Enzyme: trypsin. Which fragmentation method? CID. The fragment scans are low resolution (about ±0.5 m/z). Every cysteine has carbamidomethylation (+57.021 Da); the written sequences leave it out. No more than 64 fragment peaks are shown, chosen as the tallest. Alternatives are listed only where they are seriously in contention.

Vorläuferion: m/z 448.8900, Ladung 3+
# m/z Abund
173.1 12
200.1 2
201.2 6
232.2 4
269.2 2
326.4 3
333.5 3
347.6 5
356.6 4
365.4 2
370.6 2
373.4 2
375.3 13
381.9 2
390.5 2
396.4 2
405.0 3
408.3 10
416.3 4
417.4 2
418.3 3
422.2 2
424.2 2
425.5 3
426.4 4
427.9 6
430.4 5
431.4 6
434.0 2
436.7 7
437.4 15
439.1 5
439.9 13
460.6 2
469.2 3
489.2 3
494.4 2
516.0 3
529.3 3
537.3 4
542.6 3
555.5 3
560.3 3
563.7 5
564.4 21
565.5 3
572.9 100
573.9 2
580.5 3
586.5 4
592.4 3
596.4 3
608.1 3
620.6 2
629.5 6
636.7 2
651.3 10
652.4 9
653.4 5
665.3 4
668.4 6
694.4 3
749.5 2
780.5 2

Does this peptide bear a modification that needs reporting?
No modifications to list.

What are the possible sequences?
SLNHIENEFNK
Assignment confidence: high

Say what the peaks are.
173.1 (a2); 201.2 (b2); 408.3 (y3); 537.3 (y4); 572.9 (y9++); 629.5 (y10++); 651.3 (y5); 694.4 (b6)

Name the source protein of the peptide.
Coproheme decarboxylase (chdC, A6QEP0), residues 81 to 91.

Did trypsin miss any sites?
It has none.

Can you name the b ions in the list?
b2 and b6.

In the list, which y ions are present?
y3, y4, y5, y9 and y10.